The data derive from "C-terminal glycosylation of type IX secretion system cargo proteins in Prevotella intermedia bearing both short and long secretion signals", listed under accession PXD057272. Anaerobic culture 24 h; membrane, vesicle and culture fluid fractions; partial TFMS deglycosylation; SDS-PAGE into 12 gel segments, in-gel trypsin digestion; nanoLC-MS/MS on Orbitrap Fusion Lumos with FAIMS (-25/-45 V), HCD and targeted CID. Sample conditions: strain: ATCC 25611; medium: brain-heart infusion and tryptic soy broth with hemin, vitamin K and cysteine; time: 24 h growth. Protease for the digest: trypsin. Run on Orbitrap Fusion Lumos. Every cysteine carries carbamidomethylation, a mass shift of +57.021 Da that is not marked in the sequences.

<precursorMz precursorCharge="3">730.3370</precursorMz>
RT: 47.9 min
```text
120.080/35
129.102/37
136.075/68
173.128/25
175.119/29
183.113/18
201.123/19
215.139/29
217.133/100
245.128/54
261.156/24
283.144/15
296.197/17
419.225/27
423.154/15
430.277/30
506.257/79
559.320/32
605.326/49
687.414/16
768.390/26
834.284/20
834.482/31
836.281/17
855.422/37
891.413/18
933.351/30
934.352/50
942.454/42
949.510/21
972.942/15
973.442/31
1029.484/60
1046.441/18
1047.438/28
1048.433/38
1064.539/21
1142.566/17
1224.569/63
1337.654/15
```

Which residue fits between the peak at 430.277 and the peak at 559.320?
For a gap of 129.043, the match is glutamate (E), with residue mass 129.043.

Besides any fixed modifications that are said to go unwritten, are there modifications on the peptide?
No, there is none to report.

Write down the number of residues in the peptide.
A total of 19 residues.

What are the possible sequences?
PFYGTGNDICDDFKEALAR (0.99)

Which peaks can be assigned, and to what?
immonium F (120.080) | immonium Y (136.075) | y1 (175.119) | a2 (217.133) | b2 (245.128) | y4 (430.277) | y5 (559.320) | y6 (687.414) | y7 (834.482) | y16++ (891.413) | y8 (949.510) | y17++ (972.942) | y17++ 13C (973.442) | y9 (1064.539) | y10 (1224.569) | y11 (1337.654)

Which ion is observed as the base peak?
m/z 217.133 is due to a2, that is, the first 2 residues (PF), charge 1+, minus CO.